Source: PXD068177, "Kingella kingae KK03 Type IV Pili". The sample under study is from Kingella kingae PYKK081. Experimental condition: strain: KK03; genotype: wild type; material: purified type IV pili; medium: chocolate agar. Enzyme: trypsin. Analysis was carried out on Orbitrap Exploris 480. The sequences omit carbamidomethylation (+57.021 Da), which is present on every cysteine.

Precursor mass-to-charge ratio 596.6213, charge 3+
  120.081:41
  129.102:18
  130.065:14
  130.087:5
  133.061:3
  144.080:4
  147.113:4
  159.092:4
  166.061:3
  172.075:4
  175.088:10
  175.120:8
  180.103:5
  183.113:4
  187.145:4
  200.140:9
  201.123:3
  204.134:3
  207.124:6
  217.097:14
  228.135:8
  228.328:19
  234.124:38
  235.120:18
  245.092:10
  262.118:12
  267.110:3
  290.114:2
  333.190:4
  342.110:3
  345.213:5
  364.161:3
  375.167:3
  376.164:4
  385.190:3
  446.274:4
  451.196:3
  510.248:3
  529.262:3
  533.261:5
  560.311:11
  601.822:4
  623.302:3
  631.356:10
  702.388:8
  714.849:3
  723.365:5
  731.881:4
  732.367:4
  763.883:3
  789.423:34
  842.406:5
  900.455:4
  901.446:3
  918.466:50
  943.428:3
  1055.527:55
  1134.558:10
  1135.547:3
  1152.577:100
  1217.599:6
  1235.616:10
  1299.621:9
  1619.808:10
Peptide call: NFNIM(ox)PHESAANLSAR
Conf.: secure, 99%
Mods: oxidation on M5
Formula: C75H118N24O25S
Calculated mass: 1786.8421 Da
Mass error: +0.0 ppm
Share of listed intensity explained: 73%
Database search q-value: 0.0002
Neutral mass: 1786.842 Da
Order not fixed by the main ion series: N1-F2, S14-A15
Marked peaks:
120.081,Imm-F
175.120,y_1
183.113,LS-18 internal
200.140,NI-28 internal
201.123,LS internal
207.124,PH-28 internal
228.135,NI internal
234.124,a_2
235.120,PH internal
245.092,b_2-17
262.118,b_2
267.110,HE internal
333.190,y_3
364.161,PHE internal
376.164,b_3
446.274,y_4
451.196,PHES internal
560.311,y_5
631.356,y_6
702.388,y_7
731.881,y_14-64(2+)
763.883,y_14(2+)
789.423,y_8
900.455,y_9-18
901.446,y_9-17
918.466,y_9
1055.527,y_10
1134.558,y_11-18
1135.547,y_11-17
1152.577,y_11
1235.616,y_12-64
1299.621,y_12